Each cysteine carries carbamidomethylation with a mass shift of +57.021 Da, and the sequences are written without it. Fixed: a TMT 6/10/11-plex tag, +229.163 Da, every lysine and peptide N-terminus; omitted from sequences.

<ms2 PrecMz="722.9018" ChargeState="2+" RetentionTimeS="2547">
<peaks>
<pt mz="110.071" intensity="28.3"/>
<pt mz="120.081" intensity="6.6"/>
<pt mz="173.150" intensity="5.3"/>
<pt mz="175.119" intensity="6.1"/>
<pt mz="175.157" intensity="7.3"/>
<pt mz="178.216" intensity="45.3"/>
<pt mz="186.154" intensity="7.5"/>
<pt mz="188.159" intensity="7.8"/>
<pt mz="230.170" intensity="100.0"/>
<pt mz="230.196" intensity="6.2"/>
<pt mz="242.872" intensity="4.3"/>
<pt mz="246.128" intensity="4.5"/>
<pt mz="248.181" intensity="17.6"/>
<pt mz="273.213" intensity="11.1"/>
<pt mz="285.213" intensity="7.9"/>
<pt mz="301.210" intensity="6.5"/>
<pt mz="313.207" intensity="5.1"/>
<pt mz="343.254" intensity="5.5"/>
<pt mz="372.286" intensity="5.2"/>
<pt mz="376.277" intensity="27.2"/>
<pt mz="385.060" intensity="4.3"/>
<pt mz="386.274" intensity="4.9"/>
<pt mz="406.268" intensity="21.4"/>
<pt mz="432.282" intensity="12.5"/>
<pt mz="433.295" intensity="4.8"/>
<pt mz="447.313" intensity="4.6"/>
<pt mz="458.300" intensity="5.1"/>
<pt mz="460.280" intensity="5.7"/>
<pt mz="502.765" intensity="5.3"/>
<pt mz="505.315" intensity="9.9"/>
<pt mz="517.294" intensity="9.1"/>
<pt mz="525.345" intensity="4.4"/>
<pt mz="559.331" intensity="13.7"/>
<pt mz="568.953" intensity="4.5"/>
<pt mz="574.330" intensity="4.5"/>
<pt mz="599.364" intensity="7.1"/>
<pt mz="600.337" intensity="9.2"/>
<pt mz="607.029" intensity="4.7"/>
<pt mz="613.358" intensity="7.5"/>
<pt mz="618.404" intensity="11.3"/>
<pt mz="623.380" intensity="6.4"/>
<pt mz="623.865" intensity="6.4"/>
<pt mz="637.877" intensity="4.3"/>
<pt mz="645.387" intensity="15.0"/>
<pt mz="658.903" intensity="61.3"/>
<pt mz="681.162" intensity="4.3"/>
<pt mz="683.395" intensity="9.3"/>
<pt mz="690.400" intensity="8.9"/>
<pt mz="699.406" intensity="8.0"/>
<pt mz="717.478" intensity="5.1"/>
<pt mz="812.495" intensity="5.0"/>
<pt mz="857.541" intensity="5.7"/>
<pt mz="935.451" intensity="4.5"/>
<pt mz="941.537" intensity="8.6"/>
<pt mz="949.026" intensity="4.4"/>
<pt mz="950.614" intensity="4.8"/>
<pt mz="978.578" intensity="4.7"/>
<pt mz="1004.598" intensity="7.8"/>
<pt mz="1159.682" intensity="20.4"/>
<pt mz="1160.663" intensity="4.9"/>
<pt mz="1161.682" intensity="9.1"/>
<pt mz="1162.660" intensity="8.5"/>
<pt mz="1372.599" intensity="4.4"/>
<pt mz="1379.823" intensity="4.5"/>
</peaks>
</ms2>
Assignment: M(+15.99)FGM(+15.99)VLEK - 0.90
Modified residues: oxidation on M1 and oxidation on M4
Calculated mass: 1443.7871 Da
Cleavages seen: 4 of 7
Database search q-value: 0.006
Observed mass: 1443.789 Da
Residues whose order the peaks leave open: M1-M4
Peaks accounted for:
mz,ion
120.081,Imm-F
230.170,tag ion
376.277,y1+
505.315,y2+
517.294,b3-CH4SO+
618.404,y3+
717.478,y4+
1004.598,y7-CH4SO+

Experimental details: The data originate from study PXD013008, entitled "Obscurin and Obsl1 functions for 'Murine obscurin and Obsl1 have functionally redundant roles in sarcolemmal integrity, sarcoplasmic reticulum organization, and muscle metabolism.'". Taxon: Mus musculus. Conditions of this sample: run type: fraction series; material: soleus muscle. Proteolysis: trypsin. Acquisition details: instrument LTQ Orbitrap Elite, fragmentation HCD.